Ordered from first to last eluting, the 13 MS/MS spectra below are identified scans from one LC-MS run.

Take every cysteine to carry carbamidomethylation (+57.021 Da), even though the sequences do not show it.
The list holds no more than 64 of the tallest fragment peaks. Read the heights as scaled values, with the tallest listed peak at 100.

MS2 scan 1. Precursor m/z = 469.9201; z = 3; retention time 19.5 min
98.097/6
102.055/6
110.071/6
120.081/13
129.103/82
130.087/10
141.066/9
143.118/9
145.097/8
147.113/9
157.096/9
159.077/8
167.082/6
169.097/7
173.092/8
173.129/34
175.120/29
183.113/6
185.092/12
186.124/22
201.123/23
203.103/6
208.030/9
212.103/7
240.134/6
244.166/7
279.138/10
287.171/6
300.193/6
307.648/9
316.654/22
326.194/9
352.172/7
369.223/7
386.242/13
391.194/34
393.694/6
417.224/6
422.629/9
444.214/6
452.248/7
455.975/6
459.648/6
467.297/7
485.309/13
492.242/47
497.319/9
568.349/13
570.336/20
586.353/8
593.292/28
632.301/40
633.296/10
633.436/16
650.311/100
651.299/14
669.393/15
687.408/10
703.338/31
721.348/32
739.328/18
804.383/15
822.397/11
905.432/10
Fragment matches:
175.120 y1
391.194 y3
492.242 y4
593.292 y5
650.311 y6
721.348 y7
822.397 y8
186.124 b2
287.171 b3
386.242 b4
485.309 b5
586.353 b6
687.408 b7
632.301 y6-H2O
316.654 y6-H2O^2
703.338 y7-H2O
352.172 y7-H2O^2
804.383 y8-H2O
905.432 y9-H2O
169.097 b2-NH3
467.297 b5-H2O
568.349 b6-H2O
669.393 b7-H2O
141.066 internal GT-H2O
145.097 internal TA-CO
159.077 internal GT
173.092 internal TA
173.129 internal TV-CO
183.113 internal TV-H2O
185.092 internal TT-H2O
201.123 internal TV
203.103 internal TT
300.193 internal TVV
102.055 E immonium
Putative peptide: GKTVVTTAGTTSER
Chance of being right: 0.99
Explained intensity: 65%
Residues the ladder does not order: G1-K2, S12-E13

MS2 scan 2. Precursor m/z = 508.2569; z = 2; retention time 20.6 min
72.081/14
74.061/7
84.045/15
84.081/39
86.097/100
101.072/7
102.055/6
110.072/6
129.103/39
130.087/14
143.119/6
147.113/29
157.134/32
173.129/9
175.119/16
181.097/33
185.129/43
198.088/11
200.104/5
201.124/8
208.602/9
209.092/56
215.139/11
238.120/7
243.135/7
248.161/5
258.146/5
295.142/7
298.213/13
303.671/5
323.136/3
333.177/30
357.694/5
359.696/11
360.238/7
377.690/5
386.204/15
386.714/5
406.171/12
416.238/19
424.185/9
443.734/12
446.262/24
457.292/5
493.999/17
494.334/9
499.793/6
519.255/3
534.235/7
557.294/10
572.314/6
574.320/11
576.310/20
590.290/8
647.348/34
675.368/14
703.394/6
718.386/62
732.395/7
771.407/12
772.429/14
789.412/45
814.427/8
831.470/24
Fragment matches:
147.113 y1
333.177 y3
446.262 y4
574.320 y5
675.368 y6
732.395 y7
789.412 y8
443.734 y9^2
129.103 y1-H2O
130.087 y1-NH3
258.146 y2-H2O
557.294 y5-NH3
357.694 y7-H2O^2
771.407 y8-H2O
386.204 y8-H2O^2
209.092 b2-H2O
323.136 b4-H2O
424.185 b5-H2O
102.055 a1
74.061 T immonium
84.045 E-H2O immonium
84.081 K-NH3 immonium
86.097 L/I immonium
101.072 Q immonium
Putative peptide: EPGGTQLGEK
Chance of being right: 0.99
Explained intensity: 49%
Residues the ladder does not order: G8-E9
Further peaks fit a co-eluting peptide: ALIAASEGRK (2+), giving b2 185.129, b3 298.213, y3 360.238, y5 576.310, y6 647.348, y7 718.386, y8 831.470

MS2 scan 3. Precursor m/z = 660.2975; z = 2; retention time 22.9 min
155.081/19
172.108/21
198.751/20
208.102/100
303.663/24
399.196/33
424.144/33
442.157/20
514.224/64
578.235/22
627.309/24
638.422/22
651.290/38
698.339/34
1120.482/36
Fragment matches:
399.196 y3
514.224 y4
627.309 y5
698.339 y6
1120.482 y10
442.157 b5-NH3
578.235 b11-H2O^2
172.108 a2
651.290 precursor-H2O^2
Putative peptide: QADGSYALDHDK
Chance of being right: 0.90
Explained intensity: 57%
Residues the ladder does not order: Q1-A2, D3-Y6, H10-K12

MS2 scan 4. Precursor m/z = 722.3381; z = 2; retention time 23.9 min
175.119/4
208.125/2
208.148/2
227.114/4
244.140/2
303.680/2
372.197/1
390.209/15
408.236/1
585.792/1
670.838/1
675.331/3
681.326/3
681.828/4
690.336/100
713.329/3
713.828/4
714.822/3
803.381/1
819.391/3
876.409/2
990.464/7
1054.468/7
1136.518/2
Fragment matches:
175.119 y1
390.209 y3
675.331 y6
819.391 y8
244.140 b2
1054.468 b10
372.197 y3-H2O
227.114 b2-NH3
990.464 b10-CH4SO
690.336 precursor-CH4SO^2
713.329 precursor-H2O^2
713.828 precursor-NH3^2
Putative peptide: SRFSM[+15.9949]GSGIDQSR
Chance of being right: 0.90
Explained intensity: 86%
Residues the ladder does not order: S1-R2, F3-M5, G6-S7, G8-D10, Q11-S12

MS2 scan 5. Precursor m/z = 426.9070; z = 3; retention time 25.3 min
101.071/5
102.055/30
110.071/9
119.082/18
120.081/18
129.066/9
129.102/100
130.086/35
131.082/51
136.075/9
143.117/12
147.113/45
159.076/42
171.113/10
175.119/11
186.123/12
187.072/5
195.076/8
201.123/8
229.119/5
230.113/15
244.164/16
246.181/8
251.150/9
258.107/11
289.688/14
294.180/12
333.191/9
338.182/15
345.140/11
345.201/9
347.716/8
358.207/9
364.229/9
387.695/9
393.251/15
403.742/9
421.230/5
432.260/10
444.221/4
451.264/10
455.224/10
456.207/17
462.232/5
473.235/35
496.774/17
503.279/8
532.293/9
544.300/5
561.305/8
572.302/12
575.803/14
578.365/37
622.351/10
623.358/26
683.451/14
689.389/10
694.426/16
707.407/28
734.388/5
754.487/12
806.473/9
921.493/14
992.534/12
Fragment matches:
147.113 y1
246.181 y2
393.251 y3
578.365 y5
289.688 y5^2
707.407 y6
806.473 y7
403.742 y7^2
921.493 y8
992.534 y9
496.774 y9^2
532.293 y10^2
575.803 y11^2
358.207 b4
473.235 b5
572.302 b6
129.102 y1-H2O
130.086 y1-NH3
689.389 y6-H2O
345.201 y6-H2O^2
455.224 b5-H2O
456.207 b5-NH3
421.230 precursor-NH3^3
230.113 internal SAA
258.107 internal AAD
333.191 internal GKF
345.140 internal SAAD
432.260 internal GKFV
462.232 internal EGKF
102.055 E immonium
120.081 F immonium
Putative peptide: KSAADVEGKFVK
Chance of being right: 0.99
Explained intensity: 59%
Residues the ladder does not order: G8-K9

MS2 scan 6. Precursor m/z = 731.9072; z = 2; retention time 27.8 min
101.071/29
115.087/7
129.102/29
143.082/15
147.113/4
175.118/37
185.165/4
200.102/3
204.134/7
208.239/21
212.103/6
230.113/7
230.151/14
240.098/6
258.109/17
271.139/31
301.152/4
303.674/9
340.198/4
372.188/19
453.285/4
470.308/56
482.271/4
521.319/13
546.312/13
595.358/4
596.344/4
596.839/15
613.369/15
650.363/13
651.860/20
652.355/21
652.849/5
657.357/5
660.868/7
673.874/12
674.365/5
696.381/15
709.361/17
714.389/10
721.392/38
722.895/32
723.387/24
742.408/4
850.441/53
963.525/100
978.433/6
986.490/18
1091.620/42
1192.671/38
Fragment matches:
175.118 y1
521.319 y4
650.363 y5
721.392 y6
850.441 y7
963.525 y8
482.271 y8^2
1091.620 y9
546.312 y9^2
1192.671 y10
596.839 y10^2
660.868 y11^2
696.381 y12^2
143.082 b2
271.139 b3
372.188 b4
613.369 b6
742.408 b7
651.860 y11-H2O^2
652.355 y11-NH3^2
595.358 b6-H2O
596.344 b6-NH3
115.087 a2
722.895 precursor-H2O^2
723.387 precursor-NH3^2
200.102 internal AQ
212.103 internal QT-H2O
230.113 internal QT
230.151 internal TK
301.152 internal AQT
101.071 Q immonium
Putative peptide: AAQTKLEAEFAKR
Chance of being right: 0.99
Explained intensity: 73%
Residues the ladder does not order: F10-K12

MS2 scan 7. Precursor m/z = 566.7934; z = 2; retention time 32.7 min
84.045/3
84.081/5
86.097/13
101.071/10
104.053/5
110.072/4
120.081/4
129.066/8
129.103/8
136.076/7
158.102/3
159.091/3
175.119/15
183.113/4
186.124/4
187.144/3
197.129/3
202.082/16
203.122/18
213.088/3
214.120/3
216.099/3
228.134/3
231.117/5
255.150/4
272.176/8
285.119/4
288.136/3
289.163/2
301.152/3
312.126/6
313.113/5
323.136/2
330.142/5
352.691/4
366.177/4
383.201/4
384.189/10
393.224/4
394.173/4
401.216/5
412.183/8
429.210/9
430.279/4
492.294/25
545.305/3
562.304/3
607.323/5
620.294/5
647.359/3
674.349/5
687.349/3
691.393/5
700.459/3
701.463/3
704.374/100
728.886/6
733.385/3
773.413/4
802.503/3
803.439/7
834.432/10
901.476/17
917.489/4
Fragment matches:
175.119 y1
393.224 y3
492.294 y4
607.323 y5
704.374 y6
352.691 y6^2
803.439 y7
917.489 y8
129.066 b2
216.099 b3
330.142 b4
429.210 b5
687.349 y6-NH3
313.113 b4-NH3
412.183 b5-NH3
101.071 a2
401.216 a5
186.124 internal NV-CO
197.129 internal VP
202.082 internal SN
213.088 internal PD
214.120 internal NV
301.152 internal SNV
120.081 F immonium
Putative peptide: GASNVPDVAFR
Chance of being right: 0.99
Explained intensity: 54%
Residues the ladder does not order: G1-A2, A9-F10

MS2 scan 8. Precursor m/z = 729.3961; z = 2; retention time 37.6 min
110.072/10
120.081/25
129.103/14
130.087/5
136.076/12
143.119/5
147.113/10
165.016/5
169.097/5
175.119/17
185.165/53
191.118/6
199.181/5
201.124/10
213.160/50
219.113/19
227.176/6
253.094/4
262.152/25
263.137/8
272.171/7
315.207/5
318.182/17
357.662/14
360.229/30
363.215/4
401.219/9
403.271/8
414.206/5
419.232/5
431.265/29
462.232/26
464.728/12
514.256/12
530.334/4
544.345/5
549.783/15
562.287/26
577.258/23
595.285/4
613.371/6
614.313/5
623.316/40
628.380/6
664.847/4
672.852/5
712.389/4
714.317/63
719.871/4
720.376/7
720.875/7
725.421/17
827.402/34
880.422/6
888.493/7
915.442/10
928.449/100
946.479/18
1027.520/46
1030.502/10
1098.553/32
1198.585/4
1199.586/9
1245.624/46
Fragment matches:
175.119 y1
262.152 y2
462.232 y4
577.258 y5
714.317 y6
357.662 y6^2
827.402 y7
414.206 y7^2
928.449 y8
464.728 y8^2
1027.520 y9
1098.553 y10
549.783 y10^2
1245.624 y11
623.316 y11^2
672.852 y12^2
213.160 b2
360.229 b3
431.265 b4
530.334 b5
614.313 y11-H2O^2
613.371 b6-H2O
185.165 a2
403.271 a4
720.875 precursor-NH3^2
191.118 internal FA-CO
201.124 internal VT
219.113 internal FA
253.094 internal HD
318.182 internal VFA
419.232 internal FAVT
110.072 H immonium
120.081 F immonium
Putative peptide: LVFAVTIHDAESR
Chance of being right: 0.99
Explained intensity: 76%
Residues the ladder does not order: A10-E11

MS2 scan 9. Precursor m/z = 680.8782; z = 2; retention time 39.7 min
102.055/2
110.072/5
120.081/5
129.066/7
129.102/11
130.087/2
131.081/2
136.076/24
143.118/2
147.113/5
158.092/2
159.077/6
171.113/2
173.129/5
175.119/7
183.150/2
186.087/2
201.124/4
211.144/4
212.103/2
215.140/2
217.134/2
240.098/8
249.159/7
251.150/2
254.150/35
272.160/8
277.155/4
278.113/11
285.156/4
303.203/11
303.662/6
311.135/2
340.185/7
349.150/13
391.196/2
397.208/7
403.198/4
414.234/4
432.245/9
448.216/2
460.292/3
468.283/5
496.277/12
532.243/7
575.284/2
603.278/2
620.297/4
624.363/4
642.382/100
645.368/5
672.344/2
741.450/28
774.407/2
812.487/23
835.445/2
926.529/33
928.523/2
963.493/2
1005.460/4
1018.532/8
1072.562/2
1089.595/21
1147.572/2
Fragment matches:
147.113 y1
303.203 y3
432.245 y4
642.382 y6
741.450 y7
812.487 y8
926.529 y9
1089.595 y10
159.077 b2
272.160 b3
620.297 b6
129.102 y1-H2O
130.087 y1-NH3
414.234 y4-H2O
1072.562 y10-NH3
254.150 b3-H2O
532.243 b5-NH3
603.278 b6-NH3
131.081 a2
143.118 internal AV-CO
158.092 internal NA-CO
171.113 internal AV
173.129 internal SI-CO
183.150 internal PL-CO
186.087 internal NA
201.124 internal SI
211.144 internal PL
249.159 internal IY-CO
277.155 internal IY
278.113 internal YN
285.156 internal NAV
340.185 internal PLE
349.150 internal YNA
391.196 internal IYN
397.208 internal PLEG
448.216 internal YNAV
496.277 internal PLEGV
102.055 E immonium
136.076 Y immonium
Putative peptide: ASIYNAVPLEGVK
Chance of being right: 0.99
Explained intensity: 81%
Residues the ladder does not order: A1-S2, P8-L9, G11-V12

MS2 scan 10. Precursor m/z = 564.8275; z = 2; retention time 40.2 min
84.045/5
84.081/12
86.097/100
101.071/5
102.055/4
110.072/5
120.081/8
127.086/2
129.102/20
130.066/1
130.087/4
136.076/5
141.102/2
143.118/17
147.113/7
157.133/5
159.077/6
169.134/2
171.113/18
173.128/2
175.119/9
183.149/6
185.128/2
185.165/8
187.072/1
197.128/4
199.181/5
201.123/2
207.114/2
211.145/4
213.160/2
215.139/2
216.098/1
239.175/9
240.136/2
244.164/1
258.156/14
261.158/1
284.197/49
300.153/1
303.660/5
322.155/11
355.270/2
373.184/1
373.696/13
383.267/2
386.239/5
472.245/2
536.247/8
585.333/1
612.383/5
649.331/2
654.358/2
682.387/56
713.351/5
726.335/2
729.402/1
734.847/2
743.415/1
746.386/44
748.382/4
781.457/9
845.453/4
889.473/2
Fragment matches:
175.119 y1
322.155 y2
536.247 y4
649.331 y5
746.386 y6
373.696 y6^2
845.453 y7
171.113 b2
284.197 b3
383.267 b4
258.156 y2-CH4SO
373.184 y3-CH4SO
585.333 y5-CH4SO
682.387 y6-CH4SO
781.457 y7-CH4SO
143.118 a2
355.270 a4
169.134 internal VP-CO
183.149 internal PI-CO
185.165 internal IV-CO
197.128 internal VP
211.145 internal PI
213.160 internal IV
86.097 L/I immonium
Putative peptide: GIIVPIVDM[+15.9949]R
Chance of being right: 0.99
Explained intensity: 71%
Residues the ladder does not order: G1-I2, V7-D8

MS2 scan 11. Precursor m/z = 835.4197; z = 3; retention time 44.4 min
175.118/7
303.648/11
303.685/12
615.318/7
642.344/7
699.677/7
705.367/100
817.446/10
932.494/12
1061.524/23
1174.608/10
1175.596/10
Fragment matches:
175.118 y1
705.367 y6
932.494 y8
1061.524 y9
1174.608 y10
642.344 b6
Putative peptide: AKDDVIQM[+15.9949]QGEVIENLPNATFR
Chance of being right: 0.90
Explained intensity: 74%
Residues the ladder does not order: A1-I6, Q7-V12, N15-L16, P17-F21

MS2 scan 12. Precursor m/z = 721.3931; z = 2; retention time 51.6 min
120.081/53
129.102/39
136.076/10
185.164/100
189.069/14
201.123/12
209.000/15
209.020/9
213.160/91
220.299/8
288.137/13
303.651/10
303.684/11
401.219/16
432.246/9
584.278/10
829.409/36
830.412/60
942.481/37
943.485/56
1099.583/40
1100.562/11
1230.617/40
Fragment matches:
432.246 y4
829.409 y7
942.481 y8
213.160 b2
401.219 b4
129.102 y1-H2O
201.123 y2-NH3
185.164 a2
189.069 internal MG
288.137 internal MGV
120.081 F immonium
136.076 Y immonium
Putative peptide: VLMGVISFYDVAK
Chance of being right: 0.90
Explained intensity: 61%
Residues the ladder does not order: V1-L2, M3-G4, S7-Y9, D10-K13

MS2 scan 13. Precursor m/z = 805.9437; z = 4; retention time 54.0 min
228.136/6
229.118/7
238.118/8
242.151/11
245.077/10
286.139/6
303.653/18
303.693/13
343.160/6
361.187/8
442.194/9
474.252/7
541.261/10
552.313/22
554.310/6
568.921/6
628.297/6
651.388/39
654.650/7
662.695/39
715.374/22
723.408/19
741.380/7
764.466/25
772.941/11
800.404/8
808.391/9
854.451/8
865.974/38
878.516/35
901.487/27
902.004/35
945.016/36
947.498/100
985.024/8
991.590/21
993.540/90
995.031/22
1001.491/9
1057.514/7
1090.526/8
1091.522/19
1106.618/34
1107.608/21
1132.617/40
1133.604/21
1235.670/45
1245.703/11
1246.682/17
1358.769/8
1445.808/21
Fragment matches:
361.187 y3
947.498 y8
474.252 y8^2
1132.617 y10
1245.703 y11
1358.769 y12
1445.808 y13
723.408 y13^2
772.941 y14^2
865.974 y16^2
901.487 y17^2
945.016 y18^2
993.540 y19^2
662.695 y19^3
552.313 b5
651.388 b6
764.466 b7
878.516 b9
991.590 b10
1106.618 b11
1235.670 b12
985.024 y19-NH3^2
228.136 internal LGG
229.118 internal LD
242.151 internal QL
245.077 internal DE
286.139 internal GLD
343.160 internal GGLD
442.194 internal PSAGE
541.261 internal PSAGEV
Putative peptide: STLLHVLGGLDEPSAGEVSLLGKPFTQLGER
Chance of being right: 0.90
Explained intensity: 73%
Residues the ladder does not order: S1-H5, G16-E17, G22-K23, P24-L28, G29-R31

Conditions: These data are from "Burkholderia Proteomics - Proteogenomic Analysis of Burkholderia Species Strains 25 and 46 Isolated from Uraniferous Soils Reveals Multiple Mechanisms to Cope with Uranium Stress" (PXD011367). The sample derives from Burkholderia sp. H5.7(2011). The peptides result from digestion with trypsin. Acquired on Q Exactive.